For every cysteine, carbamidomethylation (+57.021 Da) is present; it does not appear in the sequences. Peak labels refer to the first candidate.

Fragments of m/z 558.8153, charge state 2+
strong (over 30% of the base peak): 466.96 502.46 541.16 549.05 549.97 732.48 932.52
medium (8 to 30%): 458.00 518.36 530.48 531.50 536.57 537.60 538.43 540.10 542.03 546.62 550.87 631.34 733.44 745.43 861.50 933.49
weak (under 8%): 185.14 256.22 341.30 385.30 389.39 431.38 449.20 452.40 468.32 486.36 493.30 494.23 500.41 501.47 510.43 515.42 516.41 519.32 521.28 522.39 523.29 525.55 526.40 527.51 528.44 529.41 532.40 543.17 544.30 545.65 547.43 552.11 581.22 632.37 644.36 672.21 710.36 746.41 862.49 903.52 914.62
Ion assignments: 389.39 y3 | 518.36 y4 | 631.34 y5 | 732.48 y6 | 861.50 y7 | 932.52 y8 | 466.96 y8++ | 502.46 y9++ | 185.14 b2 | 256.22 b3 | 385.30 b4 | 486.36 b5 | 500.41 y4-H2O | 914.62 y8-H2O | 458.00 y8-H2O++ | 468.32 b5-H2O | 710.36 b7-H2O | 519.32 y4 isotope | 632.37 y5 isotope | 733.44 y6 isotope | 862.49 y7 isotope | 933.49 y8 isotope
Best candidate: LAAETIENKK - 0.99
Mods: none
Monoisotopic mass: 1115.6186 Da
Error: -2.3 ppm
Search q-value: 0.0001
Protein match: BtpA family membrane complex biogenesis protein (A0A8W8JV69)
Position in protein: 214-223
Protein's organism: Magallana gigas
Precursor neutral mass: 1115.616 Da

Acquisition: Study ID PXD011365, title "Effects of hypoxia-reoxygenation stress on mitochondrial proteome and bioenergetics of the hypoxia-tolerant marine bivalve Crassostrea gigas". Taxonomy: Magallana gigas. Experimental condition: material: gill mitochondria; extract: phosphoprotein-enriched mitochondrial proteins. Protease for the digest: trypsin. Fragments were measured at unit resolution, so match them within 0.5 m/z.